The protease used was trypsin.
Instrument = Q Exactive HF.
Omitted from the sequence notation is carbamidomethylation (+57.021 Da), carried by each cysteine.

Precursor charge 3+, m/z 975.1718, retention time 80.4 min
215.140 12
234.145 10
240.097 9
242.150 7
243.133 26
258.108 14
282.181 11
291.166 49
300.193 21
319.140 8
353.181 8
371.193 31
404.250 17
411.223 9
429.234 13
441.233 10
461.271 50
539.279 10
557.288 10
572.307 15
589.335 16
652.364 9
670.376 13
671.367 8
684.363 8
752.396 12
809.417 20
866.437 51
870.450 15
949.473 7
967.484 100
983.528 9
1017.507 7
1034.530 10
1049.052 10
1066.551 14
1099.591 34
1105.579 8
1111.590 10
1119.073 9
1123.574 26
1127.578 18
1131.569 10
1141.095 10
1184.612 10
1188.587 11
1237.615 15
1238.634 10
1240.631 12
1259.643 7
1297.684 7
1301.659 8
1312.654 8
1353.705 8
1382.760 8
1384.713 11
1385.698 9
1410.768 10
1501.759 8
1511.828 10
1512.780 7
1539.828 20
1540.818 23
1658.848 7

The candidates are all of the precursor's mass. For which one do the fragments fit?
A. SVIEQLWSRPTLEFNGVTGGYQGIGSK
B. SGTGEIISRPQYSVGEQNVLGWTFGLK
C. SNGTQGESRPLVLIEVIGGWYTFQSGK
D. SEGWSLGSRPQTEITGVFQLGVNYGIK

Option A. The b and y ion matches total 23 for A, 1 for B, 1 for C and 0 for D.

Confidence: very high, 99%
Peak labels: int TL 215.140, y2 234.145, int EQ-H2O 240.097, int QL 242.150, int IE 243.133, int EQ 258.108, b3-H2O 282.181, y3 291.166, b3 300.193, int FNG 319.140, int IEQ-H2O 353.181, int IEQ 371.193, y4 404.250, b4-H2O 411.223, b4 429.234, int PTLE 441.233, y5 461.271, b5-H2O 539.279, b5 557.288, y6-NH3 572.307, y6 589.335, b6-H2O 652.364, b6 670.376, y7 752.396, y8 809.417, y9 866.437, y10-H2O 949.473, y10 967.484, y20++ 1034.530, b19-H2O++ 1049.052, y11 1066.551, b9 1099.591, y12 1123.574, y21++ 1127.578, y13 1237.615, b11 1297.684, y24++ 1312.654, b12 1410.768, a13 1511.828, b13 1539.828